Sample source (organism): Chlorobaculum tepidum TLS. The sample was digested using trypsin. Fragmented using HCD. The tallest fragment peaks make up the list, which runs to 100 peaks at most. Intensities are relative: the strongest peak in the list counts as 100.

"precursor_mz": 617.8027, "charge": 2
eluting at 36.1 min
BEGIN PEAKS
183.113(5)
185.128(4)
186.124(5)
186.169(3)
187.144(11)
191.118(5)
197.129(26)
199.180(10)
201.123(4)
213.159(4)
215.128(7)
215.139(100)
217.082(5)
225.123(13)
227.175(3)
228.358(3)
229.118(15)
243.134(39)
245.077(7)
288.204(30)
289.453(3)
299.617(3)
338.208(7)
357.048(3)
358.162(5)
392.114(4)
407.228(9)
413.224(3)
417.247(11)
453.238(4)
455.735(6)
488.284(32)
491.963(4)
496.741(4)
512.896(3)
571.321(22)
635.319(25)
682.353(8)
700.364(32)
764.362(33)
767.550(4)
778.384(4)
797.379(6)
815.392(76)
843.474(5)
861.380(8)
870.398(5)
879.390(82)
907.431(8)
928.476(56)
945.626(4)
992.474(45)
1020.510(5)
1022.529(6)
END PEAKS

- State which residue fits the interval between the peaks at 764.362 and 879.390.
  The spacing of 115.028 matches aspartate (D), whose residue mass is 115.027.

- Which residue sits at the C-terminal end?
  Arginine, i.e. R.

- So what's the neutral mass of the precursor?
  With 1.00728 as the proton mass, (m/z − 1.00728) × 2 = 1233.591 Da.

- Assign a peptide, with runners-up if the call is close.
  1) ELLDEM(+15.99)AELR: high, 99%

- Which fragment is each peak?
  [(199.18, "internal LL-CO"), (201.12, "internal LD-CO"), (215.14, "a2"), (217.08, "internal DE-CO"), (225.12, "b2-H2O"), (227.18, "internal LL"), (229.12, "internal LD"), (243.13, "b2"), (245.08, "internal DE"), (288.20, "y2"), (338.21, "b3-H2O"), (358.16, "internal LDE"), (392.11, "internal DEM(+15.99)"), (417.25, "y3"), (453.24, "b4-H2O"), (488.28, "y4"), (496.74, "y8^2+"), (571.32, "y5-CH4SO"), (635.32, "y5"), (700.36, "y6-CH4SO"), (764.36, "y6"), (815.39, "y7-CH4SO"), (861.38, "y7-H2O"), (879.39, "y7"), (928.48, "y8-CH4SO"), (992.47, "y8")]

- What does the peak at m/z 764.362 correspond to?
  The ion at m/z 764.362 is y6, corresponding to the last 6 residues (EMAELR), charge 1+.

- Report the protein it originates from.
  CRISPR-associated protein, CT1976 family (CT1976, Q8KB22), residues 53 to 62.

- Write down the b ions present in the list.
  b2.

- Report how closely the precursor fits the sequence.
  The mass error is -0.2 ppm, as the calculated m/z is 617.8028.